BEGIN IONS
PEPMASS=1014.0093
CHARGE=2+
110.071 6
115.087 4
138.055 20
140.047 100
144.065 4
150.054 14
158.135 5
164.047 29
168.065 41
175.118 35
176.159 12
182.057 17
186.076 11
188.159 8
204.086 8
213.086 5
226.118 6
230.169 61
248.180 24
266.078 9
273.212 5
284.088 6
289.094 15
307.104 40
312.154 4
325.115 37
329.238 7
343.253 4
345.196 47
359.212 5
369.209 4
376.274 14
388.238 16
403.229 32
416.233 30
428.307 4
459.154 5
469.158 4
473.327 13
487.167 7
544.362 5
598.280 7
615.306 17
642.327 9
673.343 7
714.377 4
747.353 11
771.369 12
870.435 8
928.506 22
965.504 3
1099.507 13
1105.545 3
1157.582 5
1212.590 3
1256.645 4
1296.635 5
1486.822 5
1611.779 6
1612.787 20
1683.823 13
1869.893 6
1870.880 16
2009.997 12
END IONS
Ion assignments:
175.118  y1 +R
403.229  y3 +VE
615.306  y5 +PD
714.377  y6 +V
928.506  y8 +LT
1157.582  y10 +ND
1256.645  y11 +V
1611.779  y14 +PEE
345.196  b1 +[TMT6plex]-D
416.233  b2 +A
642.327  b4 +PE
771.369  b5 +E
870.435  b6 +V
1099.507  b8 +ND
1212.590  b9 +L
598.280  y5-NH3
388.238  a2
312.154  int VPD
230.169  whole tag
Match: [TMT6plex]-DAPEEVNDLTVPDVER (99%)
Calculated mass: 2026.0058 Da | Matched intensity: 36% | Backbone bonds with an ion: 11 of 15 | Source protein: DNA helicase (NEMVEDRAFT_v1g238226, A7RH48) | Protein positions: 495-510 | Precursor neutral mass: 2026.004 Da

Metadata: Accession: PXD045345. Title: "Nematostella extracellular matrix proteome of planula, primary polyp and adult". Sampled organism(s): Nematostella vectensis. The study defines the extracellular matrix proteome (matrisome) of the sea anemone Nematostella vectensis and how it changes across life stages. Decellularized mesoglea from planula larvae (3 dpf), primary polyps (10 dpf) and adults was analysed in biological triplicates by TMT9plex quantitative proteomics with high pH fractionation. Recorded for this sample: material: decellularized mesoglea (extracellular matrix). Proteins were cut into peptides with trypsin. Instrument used: Q Exactive.